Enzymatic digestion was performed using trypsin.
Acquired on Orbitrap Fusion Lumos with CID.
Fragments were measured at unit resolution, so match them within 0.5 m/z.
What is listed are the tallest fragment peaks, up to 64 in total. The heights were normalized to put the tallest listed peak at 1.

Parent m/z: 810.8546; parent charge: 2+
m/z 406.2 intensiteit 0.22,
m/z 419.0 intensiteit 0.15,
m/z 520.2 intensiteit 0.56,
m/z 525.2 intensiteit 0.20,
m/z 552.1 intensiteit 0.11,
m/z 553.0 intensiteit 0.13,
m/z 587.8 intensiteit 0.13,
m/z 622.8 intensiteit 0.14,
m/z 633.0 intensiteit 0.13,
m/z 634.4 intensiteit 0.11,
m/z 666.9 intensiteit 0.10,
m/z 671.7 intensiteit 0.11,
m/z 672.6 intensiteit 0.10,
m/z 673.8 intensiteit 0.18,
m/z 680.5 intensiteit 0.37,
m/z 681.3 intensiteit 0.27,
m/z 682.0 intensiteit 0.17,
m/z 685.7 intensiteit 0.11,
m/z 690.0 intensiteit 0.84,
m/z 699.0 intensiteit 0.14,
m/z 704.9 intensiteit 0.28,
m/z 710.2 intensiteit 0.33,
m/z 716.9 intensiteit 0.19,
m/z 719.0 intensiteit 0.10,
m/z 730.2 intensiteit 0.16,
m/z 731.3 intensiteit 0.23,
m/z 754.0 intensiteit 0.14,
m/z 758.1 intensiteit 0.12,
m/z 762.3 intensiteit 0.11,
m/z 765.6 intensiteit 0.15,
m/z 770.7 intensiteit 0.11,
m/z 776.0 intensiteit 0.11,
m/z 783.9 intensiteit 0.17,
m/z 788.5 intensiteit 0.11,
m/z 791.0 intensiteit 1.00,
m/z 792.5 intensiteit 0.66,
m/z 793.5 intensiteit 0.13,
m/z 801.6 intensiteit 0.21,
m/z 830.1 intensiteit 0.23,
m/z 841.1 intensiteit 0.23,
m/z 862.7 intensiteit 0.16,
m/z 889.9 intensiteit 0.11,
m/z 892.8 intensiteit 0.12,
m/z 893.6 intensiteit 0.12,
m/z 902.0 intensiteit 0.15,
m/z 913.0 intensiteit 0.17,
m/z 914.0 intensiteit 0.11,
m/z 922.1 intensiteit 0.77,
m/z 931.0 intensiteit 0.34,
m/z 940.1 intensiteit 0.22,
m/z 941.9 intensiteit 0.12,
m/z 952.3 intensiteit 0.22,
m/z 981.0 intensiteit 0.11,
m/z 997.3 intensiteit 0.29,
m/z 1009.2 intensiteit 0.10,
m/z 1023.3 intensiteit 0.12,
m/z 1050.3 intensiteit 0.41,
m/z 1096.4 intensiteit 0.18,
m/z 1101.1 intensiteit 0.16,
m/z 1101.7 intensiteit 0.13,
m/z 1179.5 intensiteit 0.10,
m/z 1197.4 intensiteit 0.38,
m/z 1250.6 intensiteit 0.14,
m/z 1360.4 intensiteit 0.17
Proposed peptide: EMYFQMTGLTEDR - confident, 99%
PTMs: none; Calculated monoisotopic mass: 1619.6960 Da; Matched intensity: 44%; Cleavages seen: 9 of 12; Precursor neutral mass: 1619.695 Da
Peaks accounted for: 419.0 [y3] | 520.2 [y4] | 633.0 [y5] | 690.0 [y6] | 791.0 [y7] | 922.1 [y8] | 1050.3 [y9] | 1197.4 [y10] | 1360.4 [y11] | 680.5 [y11++] | 699.0 [b5] | 830.1 [b6] | 931.0 [b7] | 1101.1 [b9] | 553.0 [b4-H2O] | 682.0 [b5-NH3] | 801.6 [prec-H2O++]